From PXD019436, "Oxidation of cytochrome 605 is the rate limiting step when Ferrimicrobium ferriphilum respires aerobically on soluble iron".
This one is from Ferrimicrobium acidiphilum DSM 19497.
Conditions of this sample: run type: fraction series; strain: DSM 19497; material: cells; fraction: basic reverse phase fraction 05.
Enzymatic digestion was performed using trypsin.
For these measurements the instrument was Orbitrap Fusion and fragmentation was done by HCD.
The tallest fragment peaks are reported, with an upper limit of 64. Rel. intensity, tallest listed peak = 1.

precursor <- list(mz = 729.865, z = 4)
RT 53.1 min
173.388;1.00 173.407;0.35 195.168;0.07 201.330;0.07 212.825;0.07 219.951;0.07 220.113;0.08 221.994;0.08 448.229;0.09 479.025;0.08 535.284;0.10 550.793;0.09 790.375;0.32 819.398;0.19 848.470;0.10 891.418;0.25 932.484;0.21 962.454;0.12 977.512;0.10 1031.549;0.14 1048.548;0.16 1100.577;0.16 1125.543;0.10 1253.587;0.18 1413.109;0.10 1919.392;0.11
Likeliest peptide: FRGETLDLVSVFEAVGAYATGSIDDQR
Certainty: high
Other candidates: none
Mods: none
Formula: C128H198N34O44
Monoisotopic mass: 2915.4301 Da
Share of listed intensity explained: 38%
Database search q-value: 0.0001
From protein: Dihydroxy-acid dehydratase (ilvD, A0A0D8FWM1)
Location: 158-184
Protein's organism: Ferrimicrobium acidiphilum
Order not shown by the fragments: F1-D7, S10-V15, G16-Y18, G21-R27
What each peak is: 550.793 -> b10-H2O++ | 790.375 -> y7 | 819.398 -> b7 | 891.418 -> y8 | 932.484 -> b8 | 962.454 -> y9 | 1031.549 -> b9 | 1100.577 -> b10-H2O | 1253.587 -> y12